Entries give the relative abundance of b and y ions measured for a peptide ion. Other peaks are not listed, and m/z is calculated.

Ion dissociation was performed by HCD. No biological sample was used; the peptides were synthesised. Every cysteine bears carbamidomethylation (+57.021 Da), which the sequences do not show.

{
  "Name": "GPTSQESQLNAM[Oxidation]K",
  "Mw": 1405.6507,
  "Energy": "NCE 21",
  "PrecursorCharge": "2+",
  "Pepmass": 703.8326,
  "mz": [256.129, 294.148, 365.185, 471.220, 479.228, 592.312, 600.262, 807.403, 928.437, 936.445, 1151.536],
  "intensity": [67, 33, 67, 33, 100, 33, 33, 100, 33, 67, 33],
  "ion": ["b3", "y2", "y3", "b5", "y4", "y5", "b6", "y7", "b9", "y8", "y10"]
}

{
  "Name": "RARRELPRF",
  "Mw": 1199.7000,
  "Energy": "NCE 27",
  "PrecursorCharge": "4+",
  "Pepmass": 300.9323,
  "mz": [166.086, 180.787, 192.627, 210.124, 223.802, 228.146, 261.496, 270.677, 293.847, 322.187, 325.195, 335.199, 345.881, 348.874, 384.247, 391.741, 409.238, 419.240, 440.267, 487.288, 532.324, 661.367],
  "intensity": [9, 16, 6, 9, 50, 2, 13, 10, 6, 20, 2, 4, 3, 19, 2, 2, 4, 100, 11, 3, 21, 6],
  "ion": ["y1", "b4^3", "b3^2", "y3^2", "b5^3", "b2", "b6^3", "b4^2", "b7^3", "y2", "y7^3", "b5^2", "b8^3", "y8^3", "b3", "b6^2", "y6^2", "y3", "b7^2", "y7^2", "y4", "y5"]
}

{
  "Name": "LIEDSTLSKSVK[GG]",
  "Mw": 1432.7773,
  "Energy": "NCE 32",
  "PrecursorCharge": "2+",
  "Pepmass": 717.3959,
  "mz": [227.175, 261.156, 356.218, 360.224, 447.256, 471.245, 558.277, 575.351, 604.312, 659.325, 660.854, 662.383, 772.409, 775.467, 859.441, 876.515, 963.547, 1074.568, 1078.574, 1173.636, 1207.616, 1320.701],
  "intensity": [78, 92, 12, 20, 22, 14, 5, 33, 11, 6, 8, 74, 3, 39, 3, 33, 39, 9, 57, 7, 100, 4],
  "ion": ["b2", "y1", "b3", "y2", "y3", "b4", "b5", "y4", "y10^2", "b6", "y11^2", "y5", "b7", "y6", "b8", "y7", "y8", "b10", "y9", "b11", "y10", "y11"]
}

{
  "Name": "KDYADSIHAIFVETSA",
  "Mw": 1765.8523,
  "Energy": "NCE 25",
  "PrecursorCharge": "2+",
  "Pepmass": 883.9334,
  "mz": [177.087, 244.129, 278.135, 407.177, 465.719, 478.230, 501.238, 506.246, 557.780, 593.257, 631.314, 653.314, 680.841, 745.370, 766.398, 793.373, 795.894, 837.435, 839.410, 930.432, 974.494, 1001.469, 1114.553, 1261.621, 1360.690, 1489.732],
  "intensity": [17, 8, 16, 18, 4, 5, 19, 8, 28, 10, 46, 21, 45, 100, 9, 9, 80, 7, 50, 20, 15, 21, 42, 16, 17, 7],
  "ion": ["y2", "b2", "y3", "y4", "b8^2", "b4", "b9^2", "y5", "b10^2", "b5", "b11^2", "y6", "y13^2", "b13^2", "y7", "b7", "b14^2", "y8", "b15^2", "b8", "y9", "b9", "b10", "b11", "b12", "b13"]
}

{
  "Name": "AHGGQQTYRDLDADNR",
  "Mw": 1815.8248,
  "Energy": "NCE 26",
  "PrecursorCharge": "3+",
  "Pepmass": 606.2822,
  "mz": [209.103, 289.162, 475.226, 671.810, 764.842, 776.361, 804.872],
  "intensity": [35, 24, 6, 6, 21, 9, 100],
  "ion": ["b2", "y2", "y4", "b12^2", "b14^2", "y13^2", "y14^2"]
}

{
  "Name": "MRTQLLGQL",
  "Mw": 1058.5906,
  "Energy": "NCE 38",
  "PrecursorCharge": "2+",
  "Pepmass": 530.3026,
  "mz": [132.102, 259.131, 260.160, 288.149, 315.673, 317.182, 389.197, 517.255, 630.339, 743.423, 772.456, 800.445, 928.503],
  "intensity": [21, 5, 5, 8, 4, 3, 6, 54, 100, 51, 17, 39, 18],
  "ion": ["y1", "b4^2", "y2", "b2", "b5^2", "y3", "b3", "b4", "b5", "b6", "y7", "b7", "b8"]
}

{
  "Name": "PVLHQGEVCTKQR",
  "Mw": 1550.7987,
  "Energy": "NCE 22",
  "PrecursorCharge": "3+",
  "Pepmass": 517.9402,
  "mz": [175.119, 197.128, 303.178, 310.213, 396.213, 430.735, 489.245, 510.750, 532.320, 553.275, 561.274, 621.804, 678.346, 727.880, 761.394],
  "intensity": [8, 30, 20, 12, 38, 10, 22, 8, 10, 20, 32, 65, 100, 12, 15],
  "ion": ["y1", "b2", "y2", "b3", "y6^2", "b8^2", "y8^2", "b9^2", "y4", "y9^2", "b10^2", "y10^2", "y11^2", "y12^2", "b7"]
}

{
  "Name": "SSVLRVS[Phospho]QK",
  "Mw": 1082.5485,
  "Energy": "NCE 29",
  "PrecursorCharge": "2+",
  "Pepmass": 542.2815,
  "mz": [147.113, 175.071, 274.140, 275.171, 387.224, 405.715, 442.170, 455.250, 498.766, 541.238, 543.325, 642.393, 697.339, 810.423, 909.492],
  "intensity": [100, 66, 43, 26, 6, 8, 26, 16, 7, 7, 80, 59, 23, 43, 13],
  "ion": ["y1", "b2", "b3", "y2", "b4", "y6^2", "y3", "y7^2", "y8^2", "y4", "b5", "b6", "y5", "y6", "y7"]
}

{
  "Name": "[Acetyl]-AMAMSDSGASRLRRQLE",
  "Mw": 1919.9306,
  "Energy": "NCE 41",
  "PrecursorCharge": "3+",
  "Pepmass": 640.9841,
  "mz": [148.060, 245.095, 261.145, 316.133, 389.203, 407.748, 485.799, 529.315, 545.304, 564.833, 593.344, 636.860, 694.374, 701.405, 737.890, 803.410, 814.489, 830.904, 838.928, 887.446, 904.449],
  "intensity": [7, 100, 3, 39, 1, 1, 5, 2, 15, 2, 5, 46, 9, 2, 19, 21, 2, 26, 15, 2, 3],
  "ion": ["y1", "b2", "y2", "b3", "y3", "y6^2", "y7^2", "y8^2", "y4", "y9^2", "y10^2", "y11^2", "y12^2", "y5", "y13^2", "y14^2", "y6", "b15^2", "y15^2", "b16^2", "y16^2"]
}

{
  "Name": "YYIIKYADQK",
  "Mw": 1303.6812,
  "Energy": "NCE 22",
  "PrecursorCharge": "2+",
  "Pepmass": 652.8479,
  "mz": [147.113, 275.171, 327.134, 390.198, 440.218, 461.235, 489.785, 553.302, 571.316, 579.795, 624.299, 681.397, 752.394, 844.460, 865.478, 915.497, 978.562, 1030.524, 1141.625],
  "intensity": [6, 100, 35, 4, 24, 4, 26, 9, 10, 1, 22, 3, 22, 4, 27, 4, 25, 96, 1],
  "ion": ["y1", "y2", "b2", "y3", "b3", "y4", "y8^2", "b4", "y9^2", "b9^2", "y5", "b5", "y6", "b6", "y7", "b7", "y8", "b8", "y9"]
}

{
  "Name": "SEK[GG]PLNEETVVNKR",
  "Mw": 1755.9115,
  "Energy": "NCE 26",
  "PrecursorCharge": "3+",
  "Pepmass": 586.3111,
  "mz": [175.119, 217.082, 308.200, 358.724, 417.257, 423.246, 456.725, 459.220, 487.767, 516.325, 544.788, 571.770, 601.330, 615.394, 649.857, 669.357, 716.441, 770.926, 783.400, 845.484, 912.442, 974.527, 1041.485, 1088.569],
  "intensity": [1, 8, 1, 4, 4, 2, 2, 30, 1, 8, 5, 2, 3, 5, 100, 2, 11, 31, 3, 5, 2, 2, 2, 2],
  "ion": ["y1", "b2", "y5^2", "y6^2", "y3", "y7^2", "b7^2", "b3", "y8^2", "y4", "y9^2", "b9^2", "y10^2", "y5", "y11^2", "b5", "y6", "y12^2", "b6", "y7", "b7", "y8", "b8", "y9"]
}

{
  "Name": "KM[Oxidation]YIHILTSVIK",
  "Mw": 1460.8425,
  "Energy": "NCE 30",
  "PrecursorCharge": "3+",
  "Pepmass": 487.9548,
  "mz": [147.113, 260.197, 276.138, 345.176, 359.265, 401.718, 446.297, 455.790, 458.260, 508.784, 547.345, 552.285, 593.863, 601.834, 660.429, 667.381, 689.344, 773.513, 802.428, 910.572, 915.512, 1023.656],
  "intensity": [100, 44, 3, 76, 3, 31, 14, 21, 20, 12, 56, 44, 11, 9, 86, 25, 65, 37, 9, 9, 2, 2],
  "ion": ["y1", "y2", "b2", "b5^2", "y3", "b6^2", "y4", "y8^2", "b7^2", "b8^2", "y5", "b4", "y10^2", "b10^2", "y6", "y11^2", "b5", "y7", "b6", "y8", "b7", "y9"]
}